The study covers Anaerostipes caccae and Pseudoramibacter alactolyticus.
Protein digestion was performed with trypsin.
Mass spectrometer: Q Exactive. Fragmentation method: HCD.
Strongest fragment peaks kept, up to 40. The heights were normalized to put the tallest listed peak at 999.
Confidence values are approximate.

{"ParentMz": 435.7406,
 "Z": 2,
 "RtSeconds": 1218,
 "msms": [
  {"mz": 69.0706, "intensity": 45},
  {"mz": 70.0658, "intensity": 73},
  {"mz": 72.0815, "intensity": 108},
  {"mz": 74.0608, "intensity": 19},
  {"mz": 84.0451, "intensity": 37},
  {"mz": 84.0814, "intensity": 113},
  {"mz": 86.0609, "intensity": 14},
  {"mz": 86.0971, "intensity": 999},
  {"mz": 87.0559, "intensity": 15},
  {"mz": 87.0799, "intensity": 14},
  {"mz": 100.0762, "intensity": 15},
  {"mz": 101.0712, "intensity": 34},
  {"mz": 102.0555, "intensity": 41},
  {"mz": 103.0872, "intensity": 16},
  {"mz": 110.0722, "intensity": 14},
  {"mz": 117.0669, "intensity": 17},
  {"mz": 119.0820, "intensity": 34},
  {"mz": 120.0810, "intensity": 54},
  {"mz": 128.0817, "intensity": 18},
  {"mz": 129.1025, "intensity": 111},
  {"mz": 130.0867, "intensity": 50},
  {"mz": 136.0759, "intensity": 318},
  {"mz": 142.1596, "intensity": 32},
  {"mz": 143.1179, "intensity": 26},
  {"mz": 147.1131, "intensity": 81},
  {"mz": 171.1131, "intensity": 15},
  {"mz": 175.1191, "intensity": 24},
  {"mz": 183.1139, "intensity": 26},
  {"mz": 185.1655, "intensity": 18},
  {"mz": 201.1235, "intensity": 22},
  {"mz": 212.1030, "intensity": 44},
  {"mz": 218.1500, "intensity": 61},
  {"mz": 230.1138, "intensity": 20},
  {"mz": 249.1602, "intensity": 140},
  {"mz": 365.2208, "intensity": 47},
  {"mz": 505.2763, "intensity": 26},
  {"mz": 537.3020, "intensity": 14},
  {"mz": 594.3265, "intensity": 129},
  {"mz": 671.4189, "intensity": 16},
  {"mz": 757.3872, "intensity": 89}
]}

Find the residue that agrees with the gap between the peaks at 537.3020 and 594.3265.
Here the gap is 57.0245, a match for glycine (G) with its residue mass of 57.0215.

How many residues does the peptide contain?
Length: 8 residues.

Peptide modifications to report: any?
No, none to report.

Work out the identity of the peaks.
147.11 = y1 | 218.15 = y2 | 365.22 = y3 | 537.30 = y5 | 594.33 = y6 | 757.39 = y7 | 129.10 = y1-H2O | 130.09 = y1-NH3 | 201.12 = y2-NH3 | 249.16 = a2 | 212.10 = int(GTA-H2O) | 230.11 = int(GTA) | 74.06 = immonium T | 84.08 = immonium K-NH3 | 86.10 = immonium L/I | 120.08 = immonium F | 136.08 = immonium Y

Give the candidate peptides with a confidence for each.
IYGTAFAK
Confidence in the match: 0.99

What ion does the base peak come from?
m/z 86.0971, ion immonium L/I, the immonium ion of leucine or isoleucine.

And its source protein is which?
Threonine--tRNA ligase (thrS, B0MD04, Anaerostipes caccae), residues 216 to 223.

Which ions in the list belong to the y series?
y1, y2, y3, y5, y6 and y7.